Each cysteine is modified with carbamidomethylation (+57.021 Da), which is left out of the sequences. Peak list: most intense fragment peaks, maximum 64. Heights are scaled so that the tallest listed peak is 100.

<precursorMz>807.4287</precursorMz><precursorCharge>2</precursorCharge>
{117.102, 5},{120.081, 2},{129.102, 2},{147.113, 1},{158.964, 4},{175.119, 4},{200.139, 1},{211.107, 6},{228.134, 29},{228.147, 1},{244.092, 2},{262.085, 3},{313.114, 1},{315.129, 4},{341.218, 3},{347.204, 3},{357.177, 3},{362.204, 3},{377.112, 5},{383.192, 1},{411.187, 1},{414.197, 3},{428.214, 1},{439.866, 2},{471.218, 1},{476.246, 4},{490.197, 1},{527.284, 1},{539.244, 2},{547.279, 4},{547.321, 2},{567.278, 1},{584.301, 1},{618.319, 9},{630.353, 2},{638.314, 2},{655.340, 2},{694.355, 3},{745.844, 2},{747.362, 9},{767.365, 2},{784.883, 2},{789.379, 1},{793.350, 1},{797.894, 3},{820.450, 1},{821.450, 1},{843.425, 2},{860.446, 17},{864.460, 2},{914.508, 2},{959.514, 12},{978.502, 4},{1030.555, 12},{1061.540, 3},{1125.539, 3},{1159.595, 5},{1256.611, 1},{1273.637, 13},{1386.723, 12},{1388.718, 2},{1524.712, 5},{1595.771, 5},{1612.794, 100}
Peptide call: VQINEAVLEAANSQK - near certain
Molecular formula: C68H116N20O25; Protein match: histidine kinase (NVIE_005590, A0A060HDF3); Location: 407-421; Residues the ladder does not order: V1-Q2, S13-Q14
Identified fragments: 129.102 [y1-H2O]; 147.113 [y1]; 200.139 [a2]; 211.107 [b2-NH3]; 228.134 [b2]; 244.092 [int(NE)]; 315.129 [int(NEA)]; 341.218 [b3]; 357.177 [int(INE)]; 362.204 [y3]; 414.197 [int(NEAV)]; 428.214 [int(INEA)]; 476.246 [y4]; 547.279 [y5]; 567.278 [b5-NH3]; 584.301 [b5]; 618.319 [y6]; 638.314 [b6-NH3]; 655.340 [b6]; 747.362 [y7]; 843.425 [y8-NH3]; 860.446 [y8]; 959.514 [y9]; 1030.555 [y10]; 1159.595 [y11]; 1256.611 [y12-NH3]; 1273.637 [y12]; 1386.723 [y13]

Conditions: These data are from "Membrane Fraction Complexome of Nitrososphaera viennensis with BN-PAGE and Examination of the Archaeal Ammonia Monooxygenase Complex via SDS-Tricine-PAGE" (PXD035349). The sample under study is from Nitrososphaera viennensis EN76. Conditions of this sample: strain: EN76; material: membrane fraction; medium: freshwater medium with ammonium chloride and pyruvate; setting: continuous bioreactor culture; extract: n-dodecyl-beta-D-maltoside solubilised membrane proteins, gel bands. Proteolysis: trypsin. Recorded on Q Exactive HF. Note that fragments of known charge are reported as if singly charged.